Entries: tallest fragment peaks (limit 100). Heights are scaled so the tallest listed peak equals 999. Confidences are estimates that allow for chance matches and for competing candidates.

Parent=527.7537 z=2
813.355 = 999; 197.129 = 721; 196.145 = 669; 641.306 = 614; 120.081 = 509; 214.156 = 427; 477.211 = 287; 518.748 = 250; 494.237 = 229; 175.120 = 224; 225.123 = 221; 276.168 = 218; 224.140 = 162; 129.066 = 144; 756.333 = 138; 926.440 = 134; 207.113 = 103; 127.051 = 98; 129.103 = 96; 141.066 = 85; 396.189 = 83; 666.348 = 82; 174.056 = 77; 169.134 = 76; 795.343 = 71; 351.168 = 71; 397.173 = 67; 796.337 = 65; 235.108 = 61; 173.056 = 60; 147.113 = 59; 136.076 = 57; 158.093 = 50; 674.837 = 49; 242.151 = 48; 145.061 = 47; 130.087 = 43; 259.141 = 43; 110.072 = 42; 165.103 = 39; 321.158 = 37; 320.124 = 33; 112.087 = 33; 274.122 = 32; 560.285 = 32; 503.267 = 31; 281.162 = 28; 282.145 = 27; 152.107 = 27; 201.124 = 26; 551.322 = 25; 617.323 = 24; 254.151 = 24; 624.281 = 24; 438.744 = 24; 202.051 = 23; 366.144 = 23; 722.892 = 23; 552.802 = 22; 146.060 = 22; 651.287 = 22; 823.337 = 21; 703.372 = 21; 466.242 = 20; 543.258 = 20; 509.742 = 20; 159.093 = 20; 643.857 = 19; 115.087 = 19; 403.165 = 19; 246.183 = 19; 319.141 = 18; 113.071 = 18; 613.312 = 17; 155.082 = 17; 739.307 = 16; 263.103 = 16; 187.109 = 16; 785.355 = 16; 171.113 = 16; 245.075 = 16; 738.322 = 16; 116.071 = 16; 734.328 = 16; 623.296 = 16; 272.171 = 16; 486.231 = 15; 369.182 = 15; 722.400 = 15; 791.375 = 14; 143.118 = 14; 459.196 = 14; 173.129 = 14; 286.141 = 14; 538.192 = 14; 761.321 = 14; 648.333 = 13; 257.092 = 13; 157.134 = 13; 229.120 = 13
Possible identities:
1. QLGDFW[Dioxidation]TR (confidence 0.90)
Modifications: dioxidation on W6
Theoretical neutral mass: 1053.4880 Da
Share of listed intensity explained: 61%
Bond coverage: 7 of 7
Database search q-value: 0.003
Protein match: Laminin subunit beta-3 (LAMB3, Q13751)
Observed mass: 1053.493 Da
Marked peaks: {"175.120": "y1", "276.168": "y2", "494.237": "y3", "641.306": "y4", "321.158": "y4++", "756.333": "y5", "813.355": "y6", "926.440": "y7", "242.151": "b2", "158.093": "y1-NH3", "259.141": "y2-NH3", "477.211": "y3-NH3", "623.296": "y4-H2O", "624.281": "y4-NH3", "738.322": "y5-H2O", "739.307": "y5-NH3", "795.343": "y6-H2O", "224.140": "b2-H2O", "225.123": "b2-NH3", "281.162": "b3-H2O", "282.145": "b3-NH3", "396.189": "b4-H2O", "397.173": "b4-NH3", "543.258": "b5-H2O", "761.321": "b6-H2O", "214.156": "a2", "518.748": "prec-H2O++", "143.118": "int. LG-CO", "145.061": "int. GD-CO", "171.113": "int. LG", "173.056": "int. GD", "235.108": "int. DF-CO", "263.103": "int. DF", "286.141": "int. LGD", "320.124": "int. W[Dioxidation]T", "366.144": "int. FW[Dioxidation]", "538.192": "int. GDFW[Dioxidation]", "112.087": "Imm-R-NH3", "120.081": "Imm-F", "159.093": "Imm-W"}

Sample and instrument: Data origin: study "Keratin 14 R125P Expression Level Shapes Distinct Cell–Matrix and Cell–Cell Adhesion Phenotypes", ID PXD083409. Species: Homo sapiens. The sample: material: integrin adhesion complexes from keratinocytes; time: 72 h culture; extract: DTBP-crosslinked integrin adhesion complex isolation, in-gel trypsin digestion. Digested with trypsin. The mass spectrometer was Q Exactive HF.